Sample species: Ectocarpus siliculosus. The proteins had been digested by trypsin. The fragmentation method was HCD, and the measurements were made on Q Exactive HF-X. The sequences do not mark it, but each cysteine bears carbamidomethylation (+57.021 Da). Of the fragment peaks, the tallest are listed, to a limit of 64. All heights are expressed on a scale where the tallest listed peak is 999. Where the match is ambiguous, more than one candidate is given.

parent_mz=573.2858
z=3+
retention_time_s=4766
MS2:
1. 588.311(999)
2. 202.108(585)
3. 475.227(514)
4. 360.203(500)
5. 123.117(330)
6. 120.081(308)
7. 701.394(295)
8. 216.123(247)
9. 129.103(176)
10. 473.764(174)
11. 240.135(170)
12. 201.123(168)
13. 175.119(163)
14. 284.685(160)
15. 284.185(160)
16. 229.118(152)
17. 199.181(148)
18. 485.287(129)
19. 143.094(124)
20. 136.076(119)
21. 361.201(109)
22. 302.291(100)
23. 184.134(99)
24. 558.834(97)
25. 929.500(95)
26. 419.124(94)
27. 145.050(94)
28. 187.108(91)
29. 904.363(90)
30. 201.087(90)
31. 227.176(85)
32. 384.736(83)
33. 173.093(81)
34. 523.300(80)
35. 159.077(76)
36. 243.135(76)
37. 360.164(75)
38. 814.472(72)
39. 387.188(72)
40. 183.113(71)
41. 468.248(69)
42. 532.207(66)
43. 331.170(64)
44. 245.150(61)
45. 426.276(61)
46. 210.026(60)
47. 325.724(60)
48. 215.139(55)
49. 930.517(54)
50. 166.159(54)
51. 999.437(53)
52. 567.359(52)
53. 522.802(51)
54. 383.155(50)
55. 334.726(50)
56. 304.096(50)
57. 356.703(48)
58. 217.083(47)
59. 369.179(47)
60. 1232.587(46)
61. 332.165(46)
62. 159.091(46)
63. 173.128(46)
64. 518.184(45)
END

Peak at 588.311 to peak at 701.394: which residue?
The residue matching the gap of 113.083 is leucine or isoleucine (L/I), residue mass 113.084.

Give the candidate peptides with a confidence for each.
{"GTVEVDGMDLILDGQR": "99%"}

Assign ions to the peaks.
588.311: y5, 475.227: y4, 360.203: y3, 701.394: y6, 240.135: b3-H2O, 175.119: y1, 929.500: y8, 419.124: int(DGMD), 159.077: b2, 814.472: y7, 387.188: b4, 468.248: b5-H2O, 999.437: b10-H2O, 304.096: int(DGM), 369.179: b4-H2O, 1232.587: y11

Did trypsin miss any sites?
There are none.